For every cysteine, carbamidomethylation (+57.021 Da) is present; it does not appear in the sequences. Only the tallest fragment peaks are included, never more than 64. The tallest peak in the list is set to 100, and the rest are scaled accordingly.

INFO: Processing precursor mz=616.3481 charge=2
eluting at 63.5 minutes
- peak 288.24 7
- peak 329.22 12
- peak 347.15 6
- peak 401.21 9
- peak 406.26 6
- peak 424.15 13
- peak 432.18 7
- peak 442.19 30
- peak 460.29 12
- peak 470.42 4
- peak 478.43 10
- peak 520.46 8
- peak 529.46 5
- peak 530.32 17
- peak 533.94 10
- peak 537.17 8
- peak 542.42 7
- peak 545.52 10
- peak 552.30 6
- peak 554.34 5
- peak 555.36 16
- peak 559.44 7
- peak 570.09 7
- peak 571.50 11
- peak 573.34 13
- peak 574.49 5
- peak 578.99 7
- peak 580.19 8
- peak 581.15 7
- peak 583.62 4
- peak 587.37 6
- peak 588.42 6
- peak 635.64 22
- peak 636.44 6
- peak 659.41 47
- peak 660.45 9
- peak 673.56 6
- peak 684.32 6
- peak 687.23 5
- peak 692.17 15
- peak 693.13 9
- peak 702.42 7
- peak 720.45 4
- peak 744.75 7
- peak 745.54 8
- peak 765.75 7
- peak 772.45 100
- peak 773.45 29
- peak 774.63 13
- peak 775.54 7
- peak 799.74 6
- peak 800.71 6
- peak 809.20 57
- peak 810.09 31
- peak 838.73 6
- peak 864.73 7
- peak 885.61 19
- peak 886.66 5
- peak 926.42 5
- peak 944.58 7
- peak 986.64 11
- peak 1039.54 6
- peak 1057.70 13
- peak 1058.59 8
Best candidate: SSATIIEEILR
Confidence: near certain, 99%
Mass error: -0.3 ppm
Intensity explained: 50%
Cleavages seen: 8 of 10
Protein: Transmembrane protein (TCDM_14196, V5B239)
Protein's organism: Trypanosoma cruzi
Precursor neutral mass: 1230.682 Da
Order not shown by the fragments: L10-R11
Ions assigned:
| m/z | ion |
|---|---|
| 288.24 | y2 |
| 329.22 | b4-H2O |
| 347.15 | b4 |
| 401.21 | y3 |
| 442.19 | b5-H2O |
| 460.29 | b5 |
| 530.32 | y4 |
| 555.36 | b6-H2O |
| 573.34 | b6 |
| 574.49 | b6 M+1 |
| 659.41 | y5 |
| 660.45 | y5 M+1 |
| 684.32 | b7-H2O |
| 702.42 | b7 |
| 772.45 | y6 |
| 773.45 | y6 M+1 |
| 885.61 | y7 |
| 886.66 | y7 M+1 |
| 944.58 | b9 |
| 986.64 | y8 |
| 1057.70 | y9 |
| 1058.59 | y9 M+1 |

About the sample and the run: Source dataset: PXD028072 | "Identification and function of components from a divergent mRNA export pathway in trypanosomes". The sample is from Trypanosoma cruzi Dm28c. Digest: trypsin. Acquisition instrument: LTQ Orbitrap XL ETD. Fragment m/z values are accurate only to about 0.5.